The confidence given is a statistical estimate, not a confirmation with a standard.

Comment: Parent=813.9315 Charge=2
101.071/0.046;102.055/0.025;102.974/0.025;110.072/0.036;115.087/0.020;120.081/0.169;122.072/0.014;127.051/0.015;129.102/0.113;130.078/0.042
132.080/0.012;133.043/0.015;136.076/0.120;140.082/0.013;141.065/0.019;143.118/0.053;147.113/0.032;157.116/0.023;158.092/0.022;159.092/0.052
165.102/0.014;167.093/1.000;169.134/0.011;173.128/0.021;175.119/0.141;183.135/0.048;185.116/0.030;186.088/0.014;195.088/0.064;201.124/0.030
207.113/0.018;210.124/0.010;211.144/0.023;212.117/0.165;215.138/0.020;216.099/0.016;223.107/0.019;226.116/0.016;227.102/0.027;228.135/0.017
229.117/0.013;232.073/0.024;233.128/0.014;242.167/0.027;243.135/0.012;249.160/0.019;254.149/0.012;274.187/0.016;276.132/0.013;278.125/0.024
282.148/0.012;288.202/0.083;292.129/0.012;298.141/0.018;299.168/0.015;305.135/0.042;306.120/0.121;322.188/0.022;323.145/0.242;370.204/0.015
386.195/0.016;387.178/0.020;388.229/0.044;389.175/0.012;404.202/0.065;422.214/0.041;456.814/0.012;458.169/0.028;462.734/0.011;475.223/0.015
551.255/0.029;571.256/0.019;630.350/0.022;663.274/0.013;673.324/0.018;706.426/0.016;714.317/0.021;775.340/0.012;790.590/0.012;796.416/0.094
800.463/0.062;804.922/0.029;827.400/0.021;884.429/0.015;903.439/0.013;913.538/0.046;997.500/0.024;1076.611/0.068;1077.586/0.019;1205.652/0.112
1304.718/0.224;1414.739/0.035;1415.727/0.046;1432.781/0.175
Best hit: H[Carbamidomethyl]QVEYLGLLENVR
Reliability: 0.70
Could also be: [Carbamidomethyl]-HQVEYLGLLENVR, probability 0.20
Source protein: Unconventional myosin-Id (MYO1D, O94832)
Location: 608-620
Peak annotations, taking the likeliest candidate:
- Q immonium, 101.071
- E immonium, 102.055
- H immonium, 110.072
- Y immonium, 136.076
- y1-17, 158.092
- a1, 167.093
- y1, 175.119
- int VE-28, 201.124
- int LE-28, 215.138
- int QV, 228.135
- int VE, 229.117
- int LE, 243.135
- y2, 274.187
- b2-18, 305.135
- b2-17, 306.120
- b2, 323.145
- y3, 388.229
- b3-18, 404.202
- b3, 422.214
- b4, 551.255
- y5, 630.350
- b5, 714.317
- y7, 800.463
- precursor-18^2+, 804.922
- b6, 827.400
- b7, 884.429
- y8, 913.538
- b8, 997.500
- y9, 1076.611
- y10, 1205.652
- y11, 1304.718
- y12-17, 1415.727
- y12, 1432.781

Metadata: Species: Homo sapiens. The study maps the protein interaction partners of the poorly characterised human protein C3orf33. U2OS cells stably expressing C3orf33 with an N-terminal or C-terminal 3xFlag tag were used for anti-Flag affinity purification followed by mass spectrometry. Recorded for this sample: strain: U2OS; material: cells; genotype: stable expression of 3xFlag-tagged C3orf33; treatment: anti-Flag affinity purification; medium: DMEM high glucose with 10% FBS; extract: anti-Flag bead eluate (3xFlag peptide competition). Digestion protease: trypsin. Analysis was carried out on Q Exactive.